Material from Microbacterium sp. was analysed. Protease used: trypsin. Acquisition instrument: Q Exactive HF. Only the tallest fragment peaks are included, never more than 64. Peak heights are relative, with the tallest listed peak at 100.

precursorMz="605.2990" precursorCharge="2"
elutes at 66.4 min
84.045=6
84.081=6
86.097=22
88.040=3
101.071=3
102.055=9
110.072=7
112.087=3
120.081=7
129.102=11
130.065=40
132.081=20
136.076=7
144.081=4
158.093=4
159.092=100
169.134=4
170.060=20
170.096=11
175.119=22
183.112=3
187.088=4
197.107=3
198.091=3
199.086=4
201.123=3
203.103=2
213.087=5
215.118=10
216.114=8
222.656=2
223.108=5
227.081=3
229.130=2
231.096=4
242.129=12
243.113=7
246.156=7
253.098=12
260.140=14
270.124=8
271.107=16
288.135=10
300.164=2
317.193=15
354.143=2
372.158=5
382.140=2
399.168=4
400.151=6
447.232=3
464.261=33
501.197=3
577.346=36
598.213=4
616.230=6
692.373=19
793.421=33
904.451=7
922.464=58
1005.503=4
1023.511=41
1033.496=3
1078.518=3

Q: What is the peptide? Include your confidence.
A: WTETDIFAAR
P(correct): 99%

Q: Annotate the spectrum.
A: 84.045: imm(E-H2O), 86.097: imm(L/I), 88.040: imm(D), 102.055: imm(E), 112.087: imm(R-NH3), 120.081: imm(F), 158.093: y1-NH3, 159.092: imm(W), 175.119: y1, 203.103: int. TE-CO, 213.087: int. TE-H2O, 229.130: y2-NH3, 231.096: int. TE, 246.156: y2, 260.140: a2, 270.124: b2-H2O, 288.135: b2, 300.164: y3-NH3, 317.193: y3, 399.168: b3-H2O, 447.232: y4-NH3, 464.261: y4, 577.346: y5, 692.373: y6, 793.421: y7, 904.451: y8-H2O, 922.464: y8, 1005.503: y9-H2O, 1023.511: y9